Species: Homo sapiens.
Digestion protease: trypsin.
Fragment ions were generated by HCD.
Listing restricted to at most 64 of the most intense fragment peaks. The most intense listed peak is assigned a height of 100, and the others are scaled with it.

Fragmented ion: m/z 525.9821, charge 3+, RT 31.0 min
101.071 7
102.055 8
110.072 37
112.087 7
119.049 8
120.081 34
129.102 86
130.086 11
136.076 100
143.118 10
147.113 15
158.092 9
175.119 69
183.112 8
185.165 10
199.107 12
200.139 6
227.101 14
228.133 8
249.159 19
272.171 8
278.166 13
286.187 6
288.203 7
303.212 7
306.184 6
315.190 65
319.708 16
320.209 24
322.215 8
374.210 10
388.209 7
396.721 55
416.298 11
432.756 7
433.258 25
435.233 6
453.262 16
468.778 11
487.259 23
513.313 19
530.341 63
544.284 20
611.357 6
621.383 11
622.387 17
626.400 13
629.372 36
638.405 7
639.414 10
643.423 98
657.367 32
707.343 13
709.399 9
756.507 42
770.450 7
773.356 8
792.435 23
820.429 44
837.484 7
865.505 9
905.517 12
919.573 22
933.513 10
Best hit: RKSDGIYIINLKR
Confidence in the match: 99%
Other possibilities: nothing close
Modified residues: none
Calculated monoisotopic mass: 1574.9257 Da
Precursor error: -0.8 ppm
Residues the ladder does not order: R1-D4
Explained peaks:
| m/z | ion |
|---|---|
| 136.076 | imm(Y) |
| 643.423 | y5 |
| 175.119 | y1 |
| 530.341 | y4 |
| 820.429 | b7 |
| 756.507 | y6 |
| 629.372 | a6 |
| 657.367 | b6 |
| 487.259 | b4 |
| 792.435 | a7 |
| 919.573 | y7 |
| 544.284 | b5 |
| 513.313 | y4-NH3 |
| 626.400 | y5-NH3 |
| 905.517 | a8 |
| 416.298 | y3 |
| 933.513 | b8 |
| 158.092 | y1-NH3 |
| 228.133 | IN internal |
| 322.215 | y5^2 |
| 303.212 | y2 |
| 112.087 | imm(R-NH3) |
| 286.187 | y2-NH3 |
| 200.139 | y3-NH3^2 |